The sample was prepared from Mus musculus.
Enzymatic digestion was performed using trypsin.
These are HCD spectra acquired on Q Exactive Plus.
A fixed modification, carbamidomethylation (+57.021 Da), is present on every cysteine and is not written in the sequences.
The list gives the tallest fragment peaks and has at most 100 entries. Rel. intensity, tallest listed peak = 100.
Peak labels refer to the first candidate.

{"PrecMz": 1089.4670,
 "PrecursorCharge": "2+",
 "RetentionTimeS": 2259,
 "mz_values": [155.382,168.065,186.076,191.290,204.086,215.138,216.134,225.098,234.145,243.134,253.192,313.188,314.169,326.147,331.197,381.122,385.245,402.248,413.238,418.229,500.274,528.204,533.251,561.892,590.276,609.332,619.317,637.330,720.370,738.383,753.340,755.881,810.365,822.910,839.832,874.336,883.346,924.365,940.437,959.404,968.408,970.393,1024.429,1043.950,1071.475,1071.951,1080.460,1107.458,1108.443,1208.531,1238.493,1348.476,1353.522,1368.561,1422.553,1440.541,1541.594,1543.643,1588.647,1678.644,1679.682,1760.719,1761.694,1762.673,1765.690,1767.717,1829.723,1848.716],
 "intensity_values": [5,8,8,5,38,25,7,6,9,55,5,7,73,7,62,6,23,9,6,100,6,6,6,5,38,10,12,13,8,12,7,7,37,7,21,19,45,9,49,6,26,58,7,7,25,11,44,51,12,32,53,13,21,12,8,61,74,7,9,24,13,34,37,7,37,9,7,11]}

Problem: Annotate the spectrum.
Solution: 234.145: y2, 331.197: y3, 418.229: y4, 533.251: y5, 590.276: y6, 753.340: y7, 810.365: y8, 970.393: y9, 1107.458: y10, 1238.493: y11, 1353.522: y12, 1440.541: y13, 1541.594: y14, 1678.644: y15, 839.832: y15^2, 1765.690: y16, 883.346: y16^2, 968.408: y18^2, 243.134: b2, 314.169: b3, 413.238: b4, 500.274: b5, 637.330: b6, 738.383: b7, 940.437: b9, 1071.475: b10, 1208.531: b11, 1368.561: b12, 1588.647: b14, 1760.719: b16, 924.365: b17^2, 216.134: y2-18, 313.188: y3-18, 1422.553: y13-18, 874.336: y16-18^2, 959.404: y18-18^2, 619.317: b6-18, 720.370: b7-18, 1829.723: b17-18, 215.138: a2, 385.245: a4, 609.332: a6, 1080.460: p-18^2, 225.098: internal-SH, 326.147: internal-SHT, 381.122: internal-CGY

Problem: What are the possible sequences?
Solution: LEAVSHTSDMHCGYGDSPSK - almost certain, 99%

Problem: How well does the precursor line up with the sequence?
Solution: The error is +1.9 ppm relative to the theoretical m/z of 1089.4650.

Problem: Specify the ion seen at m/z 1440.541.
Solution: m/z 1440.541, ion y13, the last 13 residues (SDMHCGYGDSPSK), charge 1+.